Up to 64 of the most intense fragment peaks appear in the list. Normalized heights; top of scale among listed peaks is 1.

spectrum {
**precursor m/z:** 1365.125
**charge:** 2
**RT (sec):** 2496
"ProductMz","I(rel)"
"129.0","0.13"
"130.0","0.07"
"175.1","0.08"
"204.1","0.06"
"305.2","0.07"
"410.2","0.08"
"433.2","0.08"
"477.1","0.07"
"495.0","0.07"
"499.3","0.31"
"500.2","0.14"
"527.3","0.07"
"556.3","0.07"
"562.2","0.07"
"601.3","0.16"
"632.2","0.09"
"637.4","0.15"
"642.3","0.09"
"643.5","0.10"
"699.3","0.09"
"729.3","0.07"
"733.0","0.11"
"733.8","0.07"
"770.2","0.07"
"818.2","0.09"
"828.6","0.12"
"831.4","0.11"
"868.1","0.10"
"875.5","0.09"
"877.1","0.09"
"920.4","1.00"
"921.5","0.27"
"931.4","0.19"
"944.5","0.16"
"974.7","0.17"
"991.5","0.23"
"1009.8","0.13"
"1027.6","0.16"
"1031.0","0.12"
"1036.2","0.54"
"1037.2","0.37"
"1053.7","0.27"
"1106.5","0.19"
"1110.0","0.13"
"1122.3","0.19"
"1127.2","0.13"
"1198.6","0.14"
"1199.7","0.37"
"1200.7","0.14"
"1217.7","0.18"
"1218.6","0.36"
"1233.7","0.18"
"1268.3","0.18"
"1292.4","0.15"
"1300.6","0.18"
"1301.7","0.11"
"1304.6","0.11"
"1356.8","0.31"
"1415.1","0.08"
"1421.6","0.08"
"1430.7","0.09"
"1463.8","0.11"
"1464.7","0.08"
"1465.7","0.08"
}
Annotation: y3 +SAK at 305.2; y4 +Q at 433.2; y6 +GF at 637.4; y9 +PGE at 920.4; y10 +A at 991.5; b6 at 601.3; b9 +SQD at 931.4; y1-H2O at 129.0; y5-H2O at 562.2; y22-H2O++ at 1199.7; y9 isotope at 921.5
Best match: KNASSISQDSWEQNYAPGEGFQSAK
Match probability: 90%
Could also be: none
Cleavages seen: 7 of 24 | Source protein: Partitioning defective 3 homolog (Pard3, Q99NH2) | Location: 1224-1248 | Taxon: Mus musculus | Observed mass: 2728.235 Da | Residues the ladder does not order: K1-I6, S7-D9, S10-Y15, P17-E19, G20-F21, S23-K25

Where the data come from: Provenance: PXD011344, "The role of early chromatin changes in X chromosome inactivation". The analysed material came from Mus musculus. Sample details: strain: TX1072 female embryonic stem cell line or derived clone; material: embryonic stem cell nuclear extract; extract: anti-FLAG immunoprecipitation, on-bead digest. The proteins were cleaved with trypsin. Instrument: Orbitrap Fusion (fragmentation by HCD). MS2 resolution: low (0.5 m/z tolerance).